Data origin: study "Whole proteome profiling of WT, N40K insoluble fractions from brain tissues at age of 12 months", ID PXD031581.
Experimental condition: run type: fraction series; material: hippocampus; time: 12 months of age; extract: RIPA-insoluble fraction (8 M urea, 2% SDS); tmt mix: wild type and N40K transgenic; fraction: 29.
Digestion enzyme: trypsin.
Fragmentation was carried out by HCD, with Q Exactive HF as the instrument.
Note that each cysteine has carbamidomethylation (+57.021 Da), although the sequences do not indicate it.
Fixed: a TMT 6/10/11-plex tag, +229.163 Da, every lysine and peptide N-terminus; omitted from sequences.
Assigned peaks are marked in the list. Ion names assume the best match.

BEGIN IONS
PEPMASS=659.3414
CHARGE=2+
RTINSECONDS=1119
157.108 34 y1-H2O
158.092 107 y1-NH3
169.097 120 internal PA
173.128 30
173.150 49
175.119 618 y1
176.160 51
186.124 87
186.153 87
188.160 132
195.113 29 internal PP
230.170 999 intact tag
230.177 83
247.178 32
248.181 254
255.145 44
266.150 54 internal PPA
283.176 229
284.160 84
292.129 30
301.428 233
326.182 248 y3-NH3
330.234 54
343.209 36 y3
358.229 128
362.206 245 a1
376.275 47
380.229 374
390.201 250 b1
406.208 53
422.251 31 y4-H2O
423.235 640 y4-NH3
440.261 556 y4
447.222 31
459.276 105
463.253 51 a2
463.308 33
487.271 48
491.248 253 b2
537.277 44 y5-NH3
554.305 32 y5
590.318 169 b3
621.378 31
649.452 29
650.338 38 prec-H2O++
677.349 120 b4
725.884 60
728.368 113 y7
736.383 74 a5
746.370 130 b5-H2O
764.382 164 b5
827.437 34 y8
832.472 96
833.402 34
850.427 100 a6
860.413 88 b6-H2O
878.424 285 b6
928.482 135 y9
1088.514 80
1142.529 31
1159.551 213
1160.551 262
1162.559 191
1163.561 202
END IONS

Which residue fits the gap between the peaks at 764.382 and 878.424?
A gap of 114.042 fits asparagine (N), residue mass 114.043.

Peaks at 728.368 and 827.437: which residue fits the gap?
Delta = 99.069; match: valine (V) (residue mass 99.068).

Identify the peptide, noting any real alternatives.
CTVSSNPPAR
Confidence in the match: 99%

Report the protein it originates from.
MAM domain-containing glycosylphosphatidylinositol anchor protein 1 (Mdga1, Q0PMG2), residues 157 to 166.

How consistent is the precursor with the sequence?
Calculation gives m/z 659.3428, hence an error of -2.1 ppm.

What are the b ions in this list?
b1, b2, b3, b4, b5 and b6.

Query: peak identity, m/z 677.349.
The ion observed at m/z 677.349 is b4. It represents the first 4 residues (CTVS), charge 1+.